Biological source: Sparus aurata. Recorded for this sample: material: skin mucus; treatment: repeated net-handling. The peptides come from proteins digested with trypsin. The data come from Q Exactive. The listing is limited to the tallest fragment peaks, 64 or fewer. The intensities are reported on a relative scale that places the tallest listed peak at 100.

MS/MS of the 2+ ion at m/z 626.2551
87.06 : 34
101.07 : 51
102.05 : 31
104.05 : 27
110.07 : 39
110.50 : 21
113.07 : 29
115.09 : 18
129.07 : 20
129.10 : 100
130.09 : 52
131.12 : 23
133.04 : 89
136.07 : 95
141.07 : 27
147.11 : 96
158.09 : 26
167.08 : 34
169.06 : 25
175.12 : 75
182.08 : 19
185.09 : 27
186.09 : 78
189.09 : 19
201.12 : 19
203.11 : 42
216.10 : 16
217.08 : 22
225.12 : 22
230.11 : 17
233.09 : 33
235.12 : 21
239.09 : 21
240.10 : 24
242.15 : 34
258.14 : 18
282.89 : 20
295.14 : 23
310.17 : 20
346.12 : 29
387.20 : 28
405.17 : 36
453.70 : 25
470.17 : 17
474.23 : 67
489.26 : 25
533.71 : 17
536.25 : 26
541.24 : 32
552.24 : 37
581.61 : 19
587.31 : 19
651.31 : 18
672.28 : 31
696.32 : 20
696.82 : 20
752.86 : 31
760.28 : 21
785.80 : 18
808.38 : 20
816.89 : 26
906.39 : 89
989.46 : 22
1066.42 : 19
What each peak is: y1 = 147.11, y2 = 310.17, y4 = 541.24, y5 = 672.28, y6++ = 405.17, y7 = 906.39, y7++ = 453.70, y8 = 1066.42, y8++ = 533.71, b2 = 186.09, b3 = 346.12, y1-H2O = 129.10, y1-NH3 = 130.09, b2-NH3 = 169.06, a2 = 158.09, PHMC[Carbamidomethyl]AY internal = 760.28, Imm-N = 87.06, Imm-M = 104.05, Imm-H = 110.07, Imm-C(cam) = 133.04, Imm-Y = 136.07
Sequences that fit:
1. ANC[Carbamidomethyl]PHMC[Carbamidomethyl]AYK (prob. 0.99)
Elemental formula: C51H78N16O15S3 | Calculated mass: 1250.4995 Da | Explained intensity: 46% | Cleavages seen: 7 of 9 | Taxon: Sparus aurata | Precursor neutral mass: 1250.496 Da | Stretches of unproven order: A1-N2, C7-A8